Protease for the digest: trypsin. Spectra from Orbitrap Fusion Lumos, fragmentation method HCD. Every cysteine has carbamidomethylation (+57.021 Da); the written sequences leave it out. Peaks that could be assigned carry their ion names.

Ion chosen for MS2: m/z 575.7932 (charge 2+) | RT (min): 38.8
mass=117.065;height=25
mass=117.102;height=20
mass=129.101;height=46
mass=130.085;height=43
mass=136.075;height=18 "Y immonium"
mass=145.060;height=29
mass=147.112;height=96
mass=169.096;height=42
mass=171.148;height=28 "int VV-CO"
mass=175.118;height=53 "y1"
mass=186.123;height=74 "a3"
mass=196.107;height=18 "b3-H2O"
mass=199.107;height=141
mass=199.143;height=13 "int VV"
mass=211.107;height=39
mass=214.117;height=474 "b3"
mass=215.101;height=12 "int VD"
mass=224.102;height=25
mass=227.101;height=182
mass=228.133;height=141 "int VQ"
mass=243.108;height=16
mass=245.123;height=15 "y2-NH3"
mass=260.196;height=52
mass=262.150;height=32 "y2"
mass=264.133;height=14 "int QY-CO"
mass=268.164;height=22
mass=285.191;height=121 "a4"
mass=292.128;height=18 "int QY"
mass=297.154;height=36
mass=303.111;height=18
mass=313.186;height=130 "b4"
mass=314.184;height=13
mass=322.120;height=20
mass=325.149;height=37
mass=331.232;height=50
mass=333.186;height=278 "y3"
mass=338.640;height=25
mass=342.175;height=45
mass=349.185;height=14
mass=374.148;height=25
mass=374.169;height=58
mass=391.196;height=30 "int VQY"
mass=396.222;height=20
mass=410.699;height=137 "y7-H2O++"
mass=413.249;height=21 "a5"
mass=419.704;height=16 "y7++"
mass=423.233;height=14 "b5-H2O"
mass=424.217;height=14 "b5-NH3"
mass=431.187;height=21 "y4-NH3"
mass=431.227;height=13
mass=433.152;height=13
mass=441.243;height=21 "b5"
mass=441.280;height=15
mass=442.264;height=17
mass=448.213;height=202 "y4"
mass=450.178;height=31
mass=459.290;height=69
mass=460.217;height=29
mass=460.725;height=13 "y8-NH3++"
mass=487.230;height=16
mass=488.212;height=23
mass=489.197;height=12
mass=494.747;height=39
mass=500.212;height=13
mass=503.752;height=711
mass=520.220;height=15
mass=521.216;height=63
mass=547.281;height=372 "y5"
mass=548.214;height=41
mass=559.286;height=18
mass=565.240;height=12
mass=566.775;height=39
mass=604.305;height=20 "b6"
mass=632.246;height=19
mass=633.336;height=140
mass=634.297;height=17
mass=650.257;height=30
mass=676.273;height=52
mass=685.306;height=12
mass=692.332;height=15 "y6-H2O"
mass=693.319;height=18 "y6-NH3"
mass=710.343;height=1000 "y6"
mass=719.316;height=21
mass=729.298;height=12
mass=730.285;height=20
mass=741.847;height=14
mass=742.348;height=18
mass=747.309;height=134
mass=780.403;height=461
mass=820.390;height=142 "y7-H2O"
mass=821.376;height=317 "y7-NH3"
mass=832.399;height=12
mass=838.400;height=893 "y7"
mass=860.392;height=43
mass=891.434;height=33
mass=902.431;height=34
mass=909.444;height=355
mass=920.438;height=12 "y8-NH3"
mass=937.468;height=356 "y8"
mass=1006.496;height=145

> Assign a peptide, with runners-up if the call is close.
GGVVQYVDASR
Probability correct: 99%
Other contenders: none

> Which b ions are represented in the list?
b3, b4, b5 and b6.